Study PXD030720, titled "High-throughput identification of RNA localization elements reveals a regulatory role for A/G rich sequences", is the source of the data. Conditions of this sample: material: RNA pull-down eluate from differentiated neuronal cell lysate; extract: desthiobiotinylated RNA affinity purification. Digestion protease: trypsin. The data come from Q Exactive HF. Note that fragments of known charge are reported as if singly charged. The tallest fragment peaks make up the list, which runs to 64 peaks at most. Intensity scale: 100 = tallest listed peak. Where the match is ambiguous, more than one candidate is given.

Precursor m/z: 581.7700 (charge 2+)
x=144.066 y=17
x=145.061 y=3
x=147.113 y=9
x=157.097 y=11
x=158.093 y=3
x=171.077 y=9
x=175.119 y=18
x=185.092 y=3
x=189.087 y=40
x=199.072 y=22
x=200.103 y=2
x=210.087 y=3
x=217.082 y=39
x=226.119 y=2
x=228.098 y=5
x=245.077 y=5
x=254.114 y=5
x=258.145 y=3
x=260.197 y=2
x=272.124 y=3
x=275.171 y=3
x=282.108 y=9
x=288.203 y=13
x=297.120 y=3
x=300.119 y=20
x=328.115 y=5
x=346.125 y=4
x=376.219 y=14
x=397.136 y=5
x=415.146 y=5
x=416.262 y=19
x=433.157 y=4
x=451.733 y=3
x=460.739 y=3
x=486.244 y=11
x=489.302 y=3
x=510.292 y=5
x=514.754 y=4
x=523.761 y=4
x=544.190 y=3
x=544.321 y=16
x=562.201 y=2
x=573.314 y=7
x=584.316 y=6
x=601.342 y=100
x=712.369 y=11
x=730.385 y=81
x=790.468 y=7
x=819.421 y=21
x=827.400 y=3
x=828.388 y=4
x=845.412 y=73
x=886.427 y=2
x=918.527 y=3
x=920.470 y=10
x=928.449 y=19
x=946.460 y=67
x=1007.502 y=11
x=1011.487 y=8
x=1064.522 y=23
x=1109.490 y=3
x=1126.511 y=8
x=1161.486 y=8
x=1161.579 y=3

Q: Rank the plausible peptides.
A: DTTDEGQQLR
How sure: very strong, 99%

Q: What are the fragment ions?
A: 158.093: y1-NH3, 175.119: y1, 189.087: a2, 199.072: b2-H2O, 217.082: b2, 245.077: internal DE, 288.203: y2, 300.119: b3-H2O, 328.115: internal TDE-H2O, 346.125: internal TDE, 415.146: b4-H2O, 416.262: y3, 433.157: b4, 544.190: b5-H2O, 544.321: y4, 562.201: b5, 584.316: y5-NH3, 601.342: y5, 712.369: y6-H2O, 730.385: y6, 827.400: y7-H2O, 828.388: y7-NH3, 845.412: y7, 928.449: y8-H2O, 946.460: y8

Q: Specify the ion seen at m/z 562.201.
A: The peak at m/z 562.201 is assigned to b5, which represents the first 5 residues (DTTDE), charge 1+.

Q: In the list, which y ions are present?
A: y1, y2, y3, y4, y5, y6, y7 and y8.